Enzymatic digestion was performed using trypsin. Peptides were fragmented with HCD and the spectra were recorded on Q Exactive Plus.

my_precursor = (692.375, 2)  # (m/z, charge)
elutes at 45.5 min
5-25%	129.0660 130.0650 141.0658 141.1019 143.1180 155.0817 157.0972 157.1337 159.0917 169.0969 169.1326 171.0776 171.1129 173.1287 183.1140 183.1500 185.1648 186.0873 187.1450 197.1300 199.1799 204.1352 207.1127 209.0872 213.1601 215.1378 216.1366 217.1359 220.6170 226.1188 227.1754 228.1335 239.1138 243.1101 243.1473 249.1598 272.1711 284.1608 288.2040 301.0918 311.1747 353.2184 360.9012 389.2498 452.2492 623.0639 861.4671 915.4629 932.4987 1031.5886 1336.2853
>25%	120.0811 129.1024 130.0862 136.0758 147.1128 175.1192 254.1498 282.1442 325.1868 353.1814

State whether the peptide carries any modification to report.
Yes. Mods: cyclisation to pyroglutamate on the N-terminus.

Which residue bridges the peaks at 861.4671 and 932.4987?
The distance between the peaks is 71.0316, which fits the residue mass of alanine (A), 71.0371.

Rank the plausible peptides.
(pyro)-QAVAVANQMVNKK (prob. 99%)

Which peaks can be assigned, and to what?
y1-H2O: 129.1024
y1-NH3: 130.0862
y1: 147.1128
a2: 155.0817
a3: 254.1498
b3: 282.1442
a4: 325.1868
b4: 353.1814
y3: 389.2498
b5: 452.2492
y7: 861.4671
y8-NH3: 915.4629
y8: 932.4987

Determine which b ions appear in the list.
b3, b4 and b5.

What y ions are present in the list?
y1, y3, y7 and y8.